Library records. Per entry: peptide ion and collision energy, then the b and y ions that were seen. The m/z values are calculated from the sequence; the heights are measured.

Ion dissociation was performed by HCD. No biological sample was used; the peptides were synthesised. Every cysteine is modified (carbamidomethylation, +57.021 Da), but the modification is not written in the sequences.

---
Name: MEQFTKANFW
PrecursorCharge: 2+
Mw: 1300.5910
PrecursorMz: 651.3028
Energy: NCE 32
Mz: [205.097, 261.090, 352.166, 389.149, 536.217, 637.265, 665.341, 766.388, 836.397, 913.457, 950.440, 1041.515, 1097.508, 1170.558]
I: [100, 77, 46, 59, 12, 8, 33, 55, 11, 57, 36, 24, 20, 8]
ann: ["y1", "b2", "y2", "b3", "b4", "b5", "y5", "y6", "b7", "y7", "b8", "y8", "b9", "y9"]

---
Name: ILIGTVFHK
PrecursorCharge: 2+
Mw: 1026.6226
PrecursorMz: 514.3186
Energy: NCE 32
Mz: [147.113, 227.175, 284.172, 340.259, 344.692, 401.235, 431.240, 457.777, 530.309, 631.356, 688.378, 801.462, 914.546]
I: [5, 71, 27, 1, 2, 14, 18, 6, 5, 9, 73, 100, 17]
ann: ["y1", "b2", "y2", "b3", "y6++", "y7++", "y3", "y8++", "y4", "y5", "y6", "y7", "y8"]

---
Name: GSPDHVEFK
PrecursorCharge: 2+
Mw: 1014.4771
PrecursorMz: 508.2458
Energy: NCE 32
Mz: [145.061, 147.113, 294.181, 330.179, 387.693, 423.224, 436.219, 479.735, 494.199, 522.292, 593.268, 659.351, 722.310, 774.378, 869.379, 871.431]
I: [11, 15, 31, 8, 4, 6, 100, 10, 2, 8, 3, 15, 6, 12, 2, 16]
ann: ["b2", "y1", "y2", "y5++", "y6++", "y3", "y7++", "y8++", "b5", "y4", "b6", "y5", "b7", "y6", "b8", "y7"]

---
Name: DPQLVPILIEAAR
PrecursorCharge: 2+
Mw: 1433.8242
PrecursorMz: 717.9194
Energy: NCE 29
Mz: [213.087, 317.193, 341.146, 441.774, 446.236, 454.230, 553.298, 559.320, 672.404, 882.541, 981.609, 1094.693, 1222.752]
I: [1, 1, 16, 2, 1, 32, 20, 2, 2, 100, 22, 8, 2]
ann: ["b2", "y3", "b3", "y8++", "y4", "b4", "b5", "y5", "y6", "y8", "y9", "y10", "y11"]

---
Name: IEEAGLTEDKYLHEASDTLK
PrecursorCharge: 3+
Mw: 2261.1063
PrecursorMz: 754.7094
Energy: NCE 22
Mz: [147.113, 243.134, 361.245, 372.177, 443.214, 450.725, 500.235, 507.267, 563.304, 613.319, 625.301, 634.341, 652.846, 681.843, 710.359, 750.372, 763.383, 774.881, 814.894, 825.404, 843.409, 850.412, 881.947, 900.442, 910.457, 945.976, 951.442, 958.436, 1001.966, 1010.497, 1013.526, 1058.508, 1075.018, 1176.589, 1249.595, 1362.679]
I: [6, 50, 12, 17, 12, 10, 6, 4, 2, 6, 2, 8, 13, 2, 5, 12, 10, 9, 9, 43, 2, 3, 15, 11, 65, 51, 13, 4, 14, 100, 3, 7, 29, 2, 3, 4]
ann: ["y1", "b2", "y3", "b3", "b4", "y8++", "b5", "y9++", "y5", "b6", "b11++", "y6", "y11++", "b12++", "y12++", "b13++", "y7", "y13++", "b14++", "y14++", "b8", "b15++", "y15++", "y8", "y16++", "y17++", "b17++", "b9", "b18++", "y18++", "y9", "b19++", "y19++", "y10", "b11", "b12"]

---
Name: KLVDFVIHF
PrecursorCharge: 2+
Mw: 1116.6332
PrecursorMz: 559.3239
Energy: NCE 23
Mz: [166.086, 242.186, 303.145, 341.255, 416.229, 456.282, 476.784, 515.298, 603.350, 662.366, 702.419, 777.393, 815.503, 876.461, 952.561, 989.545]
I: [10, 14, 37, 10, 11, 16, 100, 6, 4, 19, 10, 21, 49, 53, 6, 48]
ann: ["y1", "b2", "y2", "b3", "y3", "b4", "b8++", "y4", "b5", "y5", "b6", "y6", "b7", "y7", "b8", "y8"]

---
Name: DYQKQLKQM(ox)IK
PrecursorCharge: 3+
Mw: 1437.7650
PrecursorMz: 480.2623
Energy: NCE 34
Mz: [147.113, 260.197, 279.098, 332.197, 388.739, 407.156, 407.232, 452.768, 516.815, 535.291, 580.845, 590.295, 662.376, 904.528]
I: [100, 25, 30, 9, 9, 12, 19, 14, 94, 41, 72, 4, 19, 19]
ann: ["y1", "y2", "b2", "y5++", "y6++", "b3", "y3", "y7++", "y8++", "y4", "y9++", "b9++", "y10++", "y7"]

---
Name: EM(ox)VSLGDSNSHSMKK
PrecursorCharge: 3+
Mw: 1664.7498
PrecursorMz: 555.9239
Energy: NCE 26
Mz: [147.113, 275.208, 277.085, 376.154, 406.248, 459.727, 493.280, 517.240, 545.751, 602.293, 630.339, 645.809, 695.343, 717.371, 760.329, 768.861, 918.446, 1090.495]
I: [5, 1, 12, 3, 1, 11, 2, 5, 87, 38, 1, 100, 61, 1, 1, 1, 2, 3]
ann: ["y1", "y2", "b2", "b3", "y3", "y8++", "y4", "y9++", "y10++", "y11++", "y5", "y12++", "y13++", "y6", "b14++", "y14++", "y8", "y10"]

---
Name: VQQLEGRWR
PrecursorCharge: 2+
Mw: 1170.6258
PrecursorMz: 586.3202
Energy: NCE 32
Mz: [175.119, 228.134, 356.193, 361.198, 472.757, 536.786, 574.321, 811.442, 816.448, 944.506]
I: [100, 87, 59, 24, 29, 72, 41, 26, 23, 35]
ann: ["y1", "b2", "b3", "y2", "y7++", "y8++", "y4", "b7", "y6", "y7"]

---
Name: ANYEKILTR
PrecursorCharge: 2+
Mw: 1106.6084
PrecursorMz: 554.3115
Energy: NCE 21
Mz: [175.119, 186.087, 276.167, 349.151, 389.251, 461.771, 478.193, 502.335, 518.793, 630.430, 719.372, 759.472, 922.536]
I: [13, 39, 24, 37, 33, 100, 32, 66, 38, 59, 10, 28, 22]
ann: ["y1", "b2", "y2", "b3", "y3", "y7++", "b4", "y4", "y8++", "y5", "b6", "y6", "y7"]

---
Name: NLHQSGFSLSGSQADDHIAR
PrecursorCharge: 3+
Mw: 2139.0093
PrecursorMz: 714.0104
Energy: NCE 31
Mz: [175.119, 228.134, 246.156, 248.653, 306.167, 359.240, 365.193, 399.199, 436.206, 463.228, 493.252, 496.299, 506.744, 535.255, 536.265, 578.771, 580.284, 611.326, 635.313, 637.305, 678.829, 726.353, 752.363, 784.374, 797.390, 824.390, 871.406, 888.419, 891.396, 925.449, 956.948, 984.490, 1012.481, 1013.490, 1069.502, 1071.522, 1156.534, 1215.575, 1269.618, 1356.650]
I: [30, 7, 34, 7, 11, 22, 43, 16, 16, 8, 27, 59, 18, 19, 12, 26, 13, 38, 11, 15, 7, 60, 5, 33, 100, 17, 52, 8, 7, 35, 17, 14, 31, 17, 59, 13, 76, 11, 13, 6]
ann: ["y1", "b2", "y2", "y4++", "y5++", "y3", "b3", "y7++", "b8++", "y8++", "b4", "y4", "y9++", "y10++", "b10++", "y11++", "b5", "y5", "y12++", "b6", "y13++", "y6", "y14++", "b7", "y7", "y16++", "b8", "y17++", "b17++", "y8", "y18++", "b9", "y9", "y19++", "y10", "b10", "y11", "b12", "y12", "y13"]